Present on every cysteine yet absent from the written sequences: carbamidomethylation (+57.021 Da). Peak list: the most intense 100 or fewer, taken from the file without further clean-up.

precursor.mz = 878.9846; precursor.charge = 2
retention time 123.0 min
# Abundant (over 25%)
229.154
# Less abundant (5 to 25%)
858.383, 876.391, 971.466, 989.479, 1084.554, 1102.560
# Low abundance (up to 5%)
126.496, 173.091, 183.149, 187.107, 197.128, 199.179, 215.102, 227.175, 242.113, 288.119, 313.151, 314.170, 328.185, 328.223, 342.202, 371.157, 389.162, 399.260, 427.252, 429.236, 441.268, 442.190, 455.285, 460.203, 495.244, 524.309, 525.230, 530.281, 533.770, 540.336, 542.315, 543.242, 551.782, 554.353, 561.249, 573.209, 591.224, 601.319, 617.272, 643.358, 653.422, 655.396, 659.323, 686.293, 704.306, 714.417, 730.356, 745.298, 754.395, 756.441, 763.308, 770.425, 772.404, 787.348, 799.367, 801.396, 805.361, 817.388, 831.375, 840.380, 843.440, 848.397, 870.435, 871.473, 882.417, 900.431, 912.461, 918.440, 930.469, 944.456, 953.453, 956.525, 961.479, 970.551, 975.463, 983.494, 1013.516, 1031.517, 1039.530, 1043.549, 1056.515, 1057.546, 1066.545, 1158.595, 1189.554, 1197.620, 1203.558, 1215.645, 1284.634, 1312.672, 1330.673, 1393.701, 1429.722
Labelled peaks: 173.091 b2, 187.107 internal DV-CO, 197.128 internal VP, 199.179 internal LL-CO, 215.102 internal DV, 227.175 internal LL, 229.154 y2, 242.113 b3-H2O, 288.119 internal SAE, 313.151 b4-H2O, 314.170 internal DVV, 328.185 internal LDV, 328.223 y3, 342.202 internal DLL, 427.252 internal LDVV, 429.236 internal SDLL, 441.268 internal LLDV, 442.190 b5-H2O, 455.285 internal DLLL, 460.203 b5, 524.309 y5-H2O, 542.315 y5, 543.242 b6-H2O, 561.249 b6, 655.396 y6, 745.298 b8-H2O, 763.308 b8, 848.397 a9, 858.383 b9-H2O, 876.391 b9, 961.479 a10, 971.466 b10-H2O, 989.479 b10, 1084.554 b11-H2O, 1102.560 b11, 1215.645 b12, 1312.672 b13-H2O, 1330.673 b13
Best hit: ATSAETSDLLLLDVVPL
Probability: 99%
Theoretical neutral mass: 1755.9506 Da
Cleavages seen: 11 of 16
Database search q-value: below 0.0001
Source protein: non-chaperonin molecular chaperone ATPase (SMACR_04972, A0A8S8ZGD3)
Measured neutral mass: 1755.955 Da
Termini: one end was not made by the enzyme

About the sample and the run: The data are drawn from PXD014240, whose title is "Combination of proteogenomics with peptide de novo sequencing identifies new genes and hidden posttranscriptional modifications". Origin (species): Sordaria macrospora. Digestion was done with trypsin.